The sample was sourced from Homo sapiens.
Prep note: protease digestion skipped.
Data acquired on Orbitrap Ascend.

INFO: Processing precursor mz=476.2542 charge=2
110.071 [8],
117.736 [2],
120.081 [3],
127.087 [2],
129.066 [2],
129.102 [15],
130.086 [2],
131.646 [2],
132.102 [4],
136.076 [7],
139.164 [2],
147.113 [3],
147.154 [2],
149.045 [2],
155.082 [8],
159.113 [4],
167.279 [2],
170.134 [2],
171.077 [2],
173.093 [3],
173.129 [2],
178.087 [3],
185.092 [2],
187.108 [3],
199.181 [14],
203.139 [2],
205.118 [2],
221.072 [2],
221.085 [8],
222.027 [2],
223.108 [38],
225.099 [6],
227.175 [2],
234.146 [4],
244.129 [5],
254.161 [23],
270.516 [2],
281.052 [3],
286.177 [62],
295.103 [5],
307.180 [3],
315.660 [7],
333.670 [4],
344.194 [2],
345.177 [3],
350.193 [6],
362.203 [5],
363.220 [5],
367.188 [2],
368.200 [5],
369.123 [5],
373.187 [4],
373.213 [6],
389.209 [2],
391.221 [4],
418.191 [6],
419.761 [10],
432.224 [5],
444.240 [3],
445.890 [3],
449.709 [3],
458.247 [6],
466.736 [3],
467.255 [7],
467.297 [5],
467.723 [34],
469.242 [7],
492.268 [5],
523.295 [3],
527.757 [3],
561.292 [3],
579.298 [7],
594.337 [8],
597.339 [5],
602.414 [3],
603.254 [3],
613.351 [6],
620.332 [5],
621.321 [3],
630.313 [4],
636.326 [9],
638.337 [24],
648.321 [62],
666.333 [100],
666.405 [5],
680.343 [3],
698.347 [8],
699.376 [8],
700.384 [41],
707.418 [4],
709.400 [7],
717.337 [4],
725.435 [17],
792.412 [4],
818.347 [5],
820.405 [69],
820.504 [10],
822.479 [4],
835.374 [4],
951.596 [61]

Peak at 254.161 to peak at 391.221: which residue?
The residue mass of histidine (H) is 137.059, which matches the gap of 137.060.

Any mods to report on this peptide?
No, there is none to report.

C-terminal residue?
Residue: leucine or isoleucine (L/I).

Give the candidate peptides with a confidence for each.
RPHTSSPGL
Estimated probability: 0.99
Also possible: none in contention

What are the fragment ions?
immonium H 110.071
int. PG-CO 127.087
y1 132.102
int. PG 155.082
int. SP 185.092
b2 254.161
y3 286.177
b6^2 333.670
b7-H2O^2 373.187
y4 373.213
b3 391.221
b4 492.268
y6 561.292
b5 579.298
a6 638.337
b6-H2O 648.321
b6 666.333
y7-H2O 680.343
y7 698.347
a8 792.412
b8 820.405

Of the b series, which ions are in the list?
b2, b3, b4, b5, b6 and b8.

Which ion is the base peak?
m/z 666.333 is due to b6, that is, the first 6 residues (RPHTSS), charge 1+.

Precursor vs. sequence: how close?
The calculated m/z is 476.2540, so the error is +0.5 ppm.

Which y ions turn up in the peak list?
y1, y3, y4, y6 and y7.